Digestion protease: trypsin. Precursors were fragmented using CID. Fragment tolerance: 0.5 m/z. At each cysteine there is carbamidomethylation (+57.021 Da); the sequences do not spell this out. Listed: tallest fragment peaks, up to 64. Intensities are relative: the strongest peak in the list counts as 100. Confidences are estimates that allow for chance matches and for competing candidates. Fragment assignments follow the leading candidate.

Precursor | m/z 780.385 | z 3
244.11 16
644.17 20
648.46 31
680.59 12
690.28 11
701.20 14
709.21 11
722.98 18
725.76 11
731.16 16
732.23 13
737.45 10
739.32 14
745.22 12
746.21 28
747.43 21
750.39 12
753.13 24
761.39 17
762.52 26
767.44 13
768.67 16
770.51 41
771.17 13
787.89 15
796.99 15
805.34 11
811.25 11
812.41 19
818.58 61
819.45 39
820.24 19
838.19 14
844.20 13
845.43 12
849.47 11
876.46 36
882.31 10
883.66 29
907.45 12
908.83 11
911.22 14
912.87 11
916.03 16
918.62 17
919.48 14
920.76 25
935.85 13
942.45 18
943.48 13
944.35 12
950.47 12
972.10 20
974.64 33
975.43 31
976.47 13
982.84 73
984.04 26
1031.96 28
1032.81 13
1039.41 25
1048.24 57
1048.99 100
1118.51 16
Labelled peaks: y(2) +PK (244.11) | y(15) 2+ (812.41) | b(11) (1118.51) | b(16) 2+ (876.46) | b(20) 2+ (1048.99) | b(14)-H2O 2+ (737.45) | b(19)-H2O 2+ (982.84)
Suggested sequence: VAMQDATAQMAMLQ[Deamidated]FISSGLPK (0.15); else VAMQDATAQMAMLQFISSGLPK isolated at M+1 (0.10); else VAMQ[Deamidated]DATAQMAMLQFISSGLPK (0.05)